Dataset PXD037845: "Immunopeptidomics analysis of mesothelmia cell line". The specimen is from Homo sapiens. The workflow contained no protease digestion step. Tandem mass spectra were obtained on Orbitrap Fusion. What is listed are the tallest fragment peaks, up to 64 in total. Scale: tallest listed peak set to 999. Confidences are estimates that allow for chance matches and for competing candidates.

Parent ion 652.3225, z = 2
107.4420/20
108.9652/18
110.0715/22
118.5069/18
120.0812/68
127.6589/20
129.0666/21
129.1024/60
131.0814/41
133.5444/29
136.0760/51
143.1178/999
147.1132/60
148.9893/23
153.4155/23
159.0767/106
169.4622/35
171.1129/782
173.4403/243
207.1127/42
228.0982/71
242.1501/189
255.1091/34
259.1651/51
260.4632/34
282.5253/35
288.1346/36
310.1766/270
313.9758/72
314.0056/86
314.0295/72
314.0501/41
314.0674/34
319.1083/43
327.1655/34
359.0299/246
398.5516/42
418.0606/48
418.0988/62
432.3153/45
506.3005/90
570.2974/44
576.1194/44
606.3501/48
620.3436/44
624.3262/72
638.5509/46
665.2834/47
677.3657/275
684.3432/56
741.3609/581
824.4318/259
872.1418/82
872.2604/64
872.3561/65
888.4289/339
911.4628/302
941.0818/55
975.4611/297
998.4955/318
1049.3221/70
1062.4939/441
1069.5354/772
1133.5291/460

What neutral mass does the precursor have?
Computed: 1302.630 Da. Method: (m/z − 1.00728) × 2.

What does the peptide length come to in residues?
A total of 12 residues.

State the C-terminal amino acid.
Lysine, K.

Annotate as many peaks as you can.
mz,ion
147.1132,y1
310.1766,y2
570.2974,y4
684.3432,y5
741.3609,y6
888.4289,y7
975.4611,y8
1062.4939,y9
1133.5291,y10
171.1129,b2
242.1501,b3
129.1024,y1-H2O
506.3005,y4-CH4SO
620.3436,y5-CH4SO
677.3657,y6-CH4SO
824.4318,y7-CH4SO
911.4628,y8-CH4SO
998.4955,y9-CH4SO
1069.5354,y10-CH4SO
143.1178,a2
131.0814,internal AS-CO
159.0767,internal AS
319.1083,internal GNM[Oxidation]
120.0812,immonium F
136.0760,immonium Y

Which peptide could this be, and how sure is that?
AVASSFGNM[Oxidation]IYK - 0.99

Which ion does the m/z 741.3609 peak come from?
m/z 741.3609 is labelled y6, which refers to the last 6 residues (GNMIYK), charge 1+.

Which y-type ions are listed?
y1, y2, y4, y5, y6, y7, y8, y9 and y10.

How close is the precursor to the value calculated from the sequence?
Calculation gives m/z 652.3212, hence an error of +2.0 ppm.